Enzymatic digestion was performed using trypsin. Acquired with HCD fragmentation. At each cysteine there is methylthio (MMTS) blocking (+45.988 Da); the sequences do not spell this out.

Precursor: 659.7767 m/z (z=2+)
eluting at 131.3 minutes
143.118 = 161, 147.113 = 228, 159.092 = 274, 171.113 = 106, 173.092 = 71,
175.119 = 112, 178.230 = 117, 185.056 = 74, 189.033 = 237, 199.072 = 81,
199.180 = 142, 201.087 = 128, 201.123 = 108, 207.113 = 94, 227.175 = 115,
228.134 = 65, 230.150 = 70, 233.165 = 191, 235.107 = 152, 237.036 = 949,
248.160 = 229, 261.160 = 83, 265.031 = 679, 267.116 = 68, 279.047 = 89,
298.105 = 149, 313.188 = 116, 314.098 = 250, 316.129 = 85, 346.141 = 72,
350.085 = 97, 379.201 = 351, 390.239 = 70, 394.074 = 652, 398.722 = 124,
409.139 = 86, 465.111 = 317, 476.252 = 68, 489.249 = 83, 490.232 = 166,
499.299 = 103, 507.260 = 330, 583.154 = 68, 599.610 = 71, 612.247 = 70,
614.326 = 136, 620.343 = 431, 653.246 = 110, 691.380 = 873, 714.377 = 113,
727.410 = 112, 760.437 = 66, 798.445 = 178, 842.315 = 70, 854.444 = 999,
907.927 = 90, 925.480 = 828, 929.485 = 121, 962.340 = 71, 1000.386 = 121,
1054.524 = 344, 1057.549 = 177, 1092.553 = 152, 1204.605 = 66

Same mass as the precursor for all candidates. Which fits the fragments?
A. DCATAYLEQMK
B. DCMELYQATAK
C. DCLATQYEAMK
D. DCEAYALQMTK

Candidate D, DCEAYALQMTK.

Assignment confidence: high
Interpreted peaks:
mz,ion
147.113,y1
173.092,int(EA-CO)
201.087,int(EA)
207.113,int(AY-CO)
230.150,y2-H2O
235.107,int(AY)
237.036,a2
248.160,y2
265.031,b2
279.047,int(CE)
313.188,int(ALQ)
350.085,int(CEA)
379.201,y3
394.074,b3
465.111,b4
476.252,int(YALQ)
489.249,y4-H2O
490.232,y4-NH3
507.260,y4
620.343,y5
691.380,y6
854.444,y7
925.480,y8
1054.524,y9
Probably co-isolated: LLYMAIDGVAPR/2 at m/z 659.86, with y1 175.119, b2 227.175, b3 390.239, y5 499.299, y6 614.326, y7 727.410, y8 798.445, y9 929.485, y10 1092.553